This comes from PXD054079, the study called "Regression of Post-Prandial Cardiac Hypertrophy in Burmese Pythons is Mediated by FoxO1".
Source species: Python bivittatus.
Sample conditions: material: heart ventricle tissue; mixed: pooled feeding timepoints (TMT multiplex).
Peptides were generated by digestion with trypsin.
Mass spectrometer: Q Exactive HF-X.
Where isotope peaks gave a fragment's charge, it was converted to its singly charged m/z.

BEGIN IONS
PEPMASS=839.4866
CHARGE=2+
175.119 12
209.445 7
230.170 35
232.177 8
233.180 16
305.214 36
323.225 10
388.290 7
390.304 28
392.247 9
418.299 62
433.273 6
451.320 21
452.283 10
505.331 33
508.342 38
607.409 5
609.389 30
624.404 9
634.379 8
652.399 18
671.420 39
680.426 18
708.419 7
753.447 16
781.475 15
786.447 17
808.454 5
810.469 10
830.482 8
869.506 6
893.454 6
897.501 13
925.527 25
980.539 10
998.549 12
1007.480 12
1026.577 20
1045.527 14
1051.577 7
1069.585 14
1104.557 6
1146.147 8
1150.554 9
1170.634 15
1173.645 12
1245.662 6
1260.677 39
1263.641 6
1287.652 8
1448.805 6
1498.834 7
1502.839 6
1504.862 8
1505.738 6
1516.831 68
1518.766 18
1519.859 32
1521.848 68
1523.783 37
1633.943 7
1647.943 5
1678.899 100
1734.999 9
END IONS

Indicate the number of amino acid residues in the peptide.
A total of 11 residues.

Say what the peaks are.
m/z 451.320: y1 +K(+304.21)
m/z 508.342: y2 +G
m/z 609.389: y3 +T
m/z 680.426: y4 +A
m/z 781.475: y5 +T
m/z 925.527: y7 +GS
m/z 1026.577: y8 +T
m/z 1173.645: y9 +F
m/z 1260.677: y10 +S
m/z 418.299: b1 +(+304.21)-I
m/z 505.331: b2 +S
m/z 652.399: b3 +F
m/z 753.447: b4 +T
m/z 810.469: b5 +G
m/z 897.501: b6 +S
m/z 998.549: b7 +T
m/z 1069.585: b8 +A
m/z 1170.634: b9 +T
m/z 980.539: b7-H2O
m/z 1051.577: b8-H2O
m/z 390.304: a1
m/z 624.404: a3
m/z 869.506: a6
m/z 830.482: p-H2O^2
m/z 305.214: whole tag

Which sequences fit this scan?
(+304.21)-ISFTGSTATGK(+304.21)
Confidence in the match: 0.99
Alternative assignments: none

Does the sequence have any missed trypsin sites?
No missed sites.

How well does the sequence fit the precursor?
The deviation from the calculated m/z of 839.4870 is -0.5 ppm.

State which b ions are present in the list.
b1, b2, b3, b4, b5, b6, b7, b8 and b9.